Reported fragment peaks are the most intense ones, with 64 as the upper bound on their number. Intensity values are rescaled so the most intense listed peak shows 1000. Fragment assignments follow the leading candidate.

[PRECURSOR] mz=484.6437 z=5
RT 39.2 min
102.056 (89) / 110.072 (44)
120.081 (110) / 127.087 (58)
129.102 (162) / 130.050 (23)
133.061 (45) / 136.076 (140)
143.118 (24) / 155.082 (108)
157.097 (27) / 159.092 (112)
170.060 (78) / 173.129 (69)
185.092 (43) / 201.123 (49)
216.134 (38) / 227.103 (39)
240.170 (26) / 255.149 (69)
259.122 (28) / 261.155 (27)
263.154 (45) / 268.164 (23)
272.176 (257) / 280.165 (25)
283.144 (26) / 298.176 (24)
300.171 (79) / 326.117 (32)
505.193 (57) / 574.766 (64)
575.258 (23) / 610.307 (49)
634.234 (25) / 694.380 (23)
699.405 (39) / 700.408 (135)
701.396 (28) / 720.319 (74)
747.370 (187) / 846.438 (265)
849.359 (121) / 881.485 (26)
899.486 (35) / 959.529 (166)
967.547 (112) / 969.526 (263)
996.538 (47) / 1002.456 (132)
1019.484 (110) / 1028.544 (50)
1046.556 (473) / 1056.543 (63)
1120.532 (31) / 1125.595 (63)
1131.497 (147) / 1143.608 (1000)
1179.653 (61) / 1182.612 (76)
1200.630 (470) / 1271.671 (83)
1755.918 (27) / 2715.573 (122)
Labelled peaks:
1143.608 y9
1046.556 y8
1200.630 y10
846.438 y6
272.176 a2
747.370 y5
959.529 y7
1131.497 b9-NH3
136.076 immonium Y
1002.456 b8-NH3
159.092 immonium W
120.081 immonium F
1019.484 b8
155.082 int(GP)
102.056 immonium E
1271.671 y11
300.171 b2
1182.612 y10-H2O
173.129 int(IS-CO)
574.766 b9++
1125.595 y9-H2O
127.087 int(GP-CO)
505.193 int(PEYD)
1028.544 y8-H2O
610.307 y4
201.123 int(IS)
110.072 immonium H
185.092 int(PS)
227.103 int(PE)
216.134 int(SK)
326.117 y2
157.097 int(PS-CO)
634.234 int(PEYDE)
280.165 int(PSI-H2O)
298.176 int(PSI)
Ranked matches: {"WISKPEYDEAGPSIVHRKC[Carbamidomethyl]F": "99%"}
PTMs: carbamidomethylation on C19
Share of listed intensity explained: 73%
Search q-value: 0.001
Neutral mass: 2418.182 Da
Stretches of unproven order: W1-I2, S3-D8, R17-K18, C19-F20

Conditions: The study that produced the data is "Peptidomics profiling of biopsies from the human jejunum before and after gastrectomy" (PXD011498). The sample material stems from Homo sapiens. The sample: material: jejunum biopsy tissue; extract: peptides, guanidine HCl homogenate, acetonitrile precipitation, HLB solid phase extraction, reduced and alkylated. Enzyme: none (no digestion step). The spectra were recorded on Q Exactive.